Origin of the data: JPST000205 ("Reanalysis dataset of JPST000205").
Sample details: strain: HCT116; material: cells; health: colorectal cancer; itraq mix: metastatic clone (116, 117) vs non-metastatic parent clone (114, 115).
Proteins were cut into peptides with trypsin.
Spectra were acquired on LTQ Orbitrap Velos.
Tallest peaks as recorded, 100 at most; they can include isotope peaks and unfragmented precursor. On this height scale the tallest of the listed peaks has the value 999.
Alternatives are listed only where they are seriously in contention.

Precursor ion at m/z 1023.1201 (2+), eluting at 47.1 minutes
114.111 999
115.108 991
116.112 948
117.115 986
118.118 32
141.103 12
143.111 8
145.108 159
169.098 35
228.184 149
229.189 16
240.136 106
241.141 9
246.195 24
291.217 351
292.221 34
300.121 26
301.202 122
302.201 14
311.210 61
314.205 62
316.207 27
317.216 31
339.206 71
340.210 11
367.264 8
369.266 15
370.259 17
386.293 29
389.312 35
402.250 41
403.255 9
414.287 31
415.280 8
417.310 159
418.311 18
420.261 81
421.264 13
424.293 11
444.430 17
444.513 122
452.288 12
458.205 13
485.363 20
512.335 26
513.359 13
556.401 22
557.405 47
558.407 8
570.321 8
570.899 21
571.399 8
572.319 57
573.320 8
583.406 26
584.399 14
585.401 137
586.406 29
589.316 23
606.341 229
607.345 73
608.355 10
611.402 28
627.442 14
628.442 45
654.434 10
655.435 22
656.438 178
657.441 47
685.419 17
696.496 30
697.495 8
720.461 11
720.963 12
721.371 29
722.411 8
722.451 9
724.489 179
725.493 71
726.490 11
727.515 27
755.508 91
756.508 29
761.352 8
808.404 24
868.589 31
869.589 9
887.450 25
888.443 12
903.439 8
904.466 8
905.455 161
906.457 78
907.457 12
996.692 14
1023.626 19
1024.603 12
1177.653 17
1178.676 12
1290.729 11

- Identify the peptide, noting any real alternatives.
  (itraq4)-K(itraq4)PAAVLK(itraq4)PSDWEK(itraq4), high

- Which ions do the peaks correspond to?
  reporter at 114.111 | reporter at 115.108 | reporter at 117.115 | reporter at 116.112 | y1+ at 291.217 | y3+ at 606.341 | int PAAVLK(itraq4) at 724.489 | b4+ at 656.438 | y6+ at 905.455 | b1+ at 417.310 | b3+ at 585.401 | int PAA at 240.136 | b5+ at 755.508 | y2+ at 420.261 | y6+ isotope at 906.457 | y3+ isotope at 607.345 | int PAAV at 339.206 | int PAAVLK(itraq4) isotope at 725.493 | int K(itraq4)PSD at 572.319 | a3+ at 557.405 | b4+ isotope at 657.441 | a4+ at 628.442 | y2-H2O+ at 402.250 | int PA at 169.098 | a1+ at 389.312 | y1+ isotope at 292.221 | reporter isotope at 118.118 | b6+ at 868.589 | b3+ isotope at 586.406 | int LK(itraq4) at 386.293 | b5+ isotope at 756.508 | y4+ at 721.371 | a5+ at 727.515 | int PSD at 300.121 | y6-H2O+ at 887.450 | y5+ at 808.404 | y3-NH3+ at 589.316 | int AVLK(itraq4) at 556.401 | b7++ at 570.899 | int VLK(itraq4) at 485.363 | b1+ isotope at 418.311 | int K(itraq4)P at 370.259 | y7+ at 1177.653 | y2+ isotope at 421.264 | y6+ 2nd isotope at 907.457 | int PA-CO at 141.103 | b10++ isotope at 720.963 | int PAAVL at 452.288 | b10++ at 720.461 | int PAAV isotope at 340.210 | y8+ at 1290.729 | int PAAVLK(itraq4) 2nd isotope at 726.490 | b9-NH3++ at 654.434 | y2-H2O+ isotope at 403.255 | b6+ isotope at 869.589 | int PAA isotope at 241.141 | a3+ isotope at 558.407 | y10-NH3++ at 722.411 | b7++ isotope at 571.399 | int K(itraq4)PSD isotope at 573.320